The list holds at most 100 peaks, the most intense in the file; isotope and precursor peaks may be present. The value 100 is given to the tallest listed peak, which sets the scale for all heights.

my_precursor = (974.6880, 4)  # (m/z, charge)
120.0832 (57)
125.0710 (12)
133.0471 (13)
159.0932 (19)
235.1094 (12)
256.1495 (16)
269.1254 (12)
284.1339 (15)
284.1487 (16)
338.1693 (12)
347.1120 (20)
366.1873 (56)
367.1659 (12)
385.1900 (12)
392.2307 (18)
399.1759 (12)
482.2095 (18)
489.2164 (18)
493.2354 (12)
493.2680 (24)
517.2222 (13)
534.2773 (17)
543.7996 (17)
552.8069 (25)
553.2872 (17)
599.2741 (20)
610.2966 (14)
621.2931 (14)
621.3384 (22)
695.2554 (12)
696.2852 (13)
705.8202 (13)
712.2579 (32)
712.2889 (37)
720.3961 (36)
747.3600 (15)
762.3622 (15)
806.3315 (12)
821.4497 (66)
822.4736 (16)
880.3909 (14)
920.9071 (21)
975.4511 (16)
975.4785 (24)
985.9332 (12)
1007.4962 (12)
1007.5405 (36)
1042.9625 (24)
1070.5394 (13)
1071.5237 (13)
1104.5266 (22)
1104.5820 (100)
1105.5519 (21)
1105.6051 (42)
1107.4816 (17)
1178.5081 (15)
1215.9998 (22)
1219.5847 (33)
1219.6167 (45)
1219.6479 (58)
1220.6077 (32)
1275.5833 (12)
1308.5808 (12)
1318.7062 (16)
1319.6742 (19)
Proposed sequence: ADC[Carbamidomethyl]PPGNPAPTSNHGPDATEAEEDFVDPWTVQTSSAK, probability 90%
Modified residues: carbamidomethylation on C3; Chemical formula: C165H243N45O63S; Calculated monoisotopic mass: 3894.6915 Da; Matched intensity: 34%; Cleavages seen: 10 of 36; From protein: Tryptophan--tRNA ligase, cytoplasmic (WARS1, P23381); Residues: 60-96; Order taken from the database: D2-C3, P4-N7, P8-D24, F25-V26, V31-Q32, T33-K37
Assignments: immonium F 120.0832; immonium W 159.0932; internal-PGN 269.1254; b3 347.1120; internal-PWT 385.1900; y5 493.2680; y11^2+ 610.2966; b7-NH3 695.2554; b7 712.2579; y7 720.3961; y8 821.4497; b19-NH3^2+ 920.9071; y9 1007.4962; y10 1104.5820; b24^2+ 1215.9998; y11 1219.5847; y36^3+ 1275.5833

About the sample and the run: Organism(s): Homo sapiens. The protease here was trypsin. Instrument | TripleTOF 5600.